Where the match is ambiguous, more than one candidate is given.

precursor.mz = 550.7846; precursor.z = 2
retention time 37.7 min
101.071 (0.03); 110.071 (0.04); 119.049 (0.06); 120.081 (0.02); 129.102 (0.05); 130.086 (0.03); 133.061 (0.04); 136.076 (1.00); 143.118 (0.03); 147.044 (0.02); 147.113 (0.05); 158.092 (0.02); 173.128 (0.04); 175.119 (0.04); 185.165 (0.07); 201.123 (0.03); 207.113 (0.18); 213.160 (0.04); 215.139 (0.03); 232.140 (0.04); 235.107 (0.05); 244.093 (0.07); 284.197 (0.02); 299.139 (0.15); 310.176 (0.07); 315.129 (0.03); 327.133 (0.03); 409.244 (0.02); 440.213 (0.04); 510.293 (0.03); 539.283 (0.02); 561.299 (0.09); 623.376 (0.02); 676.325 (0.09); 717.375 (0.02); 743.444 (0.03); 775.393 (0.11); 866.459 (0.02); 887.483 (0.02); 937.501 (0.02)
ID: YADQLTVYK (confident)
Modifications: none
Theoretical neutral mass: 1099.5550 Da
Neutral mass: 1099.555 Da
Termini: one end was not made by the enzyme
Order not fixed by the main ion series: D3-Q4
Peak annotations:
101.07 Imm-Q
129.10 y1-H2O
130.09 y1-NH3
136.08 Imm-Y
147.11 y1
173.13 internal TV-CO
201.12 internal TV
207.11 a2
215.14 internal LT
235.11 b2
244.09 internal DQ
310.18 y2
315.13 internal ADQ
409.24 y3
510.29 y4
623.38 y5
866.46 y7
937.50 y8

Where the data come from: The sample under study is from Synechococcus elongatus PCC 7942 = FACHB-805. The study examines how thylakoid membranes and photosynthetic complexes are formed in the cyanobacterium Synechococcus elongatus PCC 7942. Thylakoid biogenesis was modulated by light: cultures were grown 14 days under growth light or high light, then the high-light culture was moved to low light for 5 days. Thylakoid membrane proteomes were compared across these stages by label-free quantification. Experimental condition: strain: PCC 7942; material: isolated thylakoid membranes; genotype: wild type; medium: BG11; treatment: growth light (40 µmol photons m-2 s-1); time: 14 days. Proteins were digested with trypsin. The instrument used was Q Exactive.